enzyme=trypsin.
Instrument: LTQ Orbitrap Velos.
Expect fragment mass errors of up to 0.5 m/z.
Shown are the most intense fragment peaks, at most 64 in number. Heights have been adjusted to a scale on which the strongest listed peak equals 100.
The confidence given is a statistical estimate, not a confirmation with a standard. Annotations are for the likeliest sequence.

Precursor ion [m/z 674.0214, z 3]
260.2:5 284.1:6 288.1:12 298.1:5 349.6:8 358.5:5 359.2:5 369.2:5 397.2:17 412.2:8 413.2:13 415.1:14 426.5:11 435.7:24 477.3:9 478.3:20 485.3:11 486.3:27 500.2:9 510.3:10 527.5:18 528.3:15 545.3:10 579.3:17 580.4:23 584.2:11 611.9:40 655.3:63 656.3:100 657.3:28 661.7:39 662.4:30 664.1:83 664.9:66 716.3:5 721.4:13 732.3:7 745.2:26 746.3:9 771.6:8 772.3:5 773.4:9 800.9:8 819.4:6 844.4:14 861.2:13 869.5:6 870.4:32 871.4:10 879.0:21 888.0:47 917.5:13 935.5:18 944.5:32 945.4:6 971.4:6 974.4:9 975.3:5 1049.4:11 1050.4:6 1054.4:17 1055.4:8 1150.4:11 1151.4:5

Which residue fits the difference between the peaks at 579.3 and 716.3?
Taking the difference yields 137.0, in agreement with histidine (H), residue mass 137.1.

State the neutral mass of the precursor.
2019.042 Da, from (m/z − 1.00728) × 3.

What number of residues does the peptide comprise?
Its length is 18 residues.

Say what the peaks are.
{"888.0": "y16 2+", "944.5": "y17 2+", "870.4": "y8", "486.3": "y9 2+", "435.7": "y8 2+", "879.0": "y16-H2O 2+", "478.3": "y4", "935.5": "y17-H2O 2+", "579.3": "y5", "844.4": "y15 2+", "721.4": "b6 or b13 2+", "1049.4": "b9", "1150.4": "b10", "871.4": "y8 isotope", "773.4": "y7", "477.3": "y9-H2O 2+", "800.9": "y14 2+", "1050.4": "b9 isotope", "971.4": "y9", "716.3": "y6", "1151.4": "b10 isotope"}

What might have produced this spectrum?
K(+4.03)LSSWDQAETPGHTPSLR(+6.02)
Probability correct: 0.99

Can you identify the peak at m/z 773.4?
The identity of the m/z 773.4 peak is y7: the last 7 residues (GHTPSLR), charge 1+.

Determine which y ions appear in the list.
y4, y5, y6, y7, y8, y9, y14, y15, y16 and y17.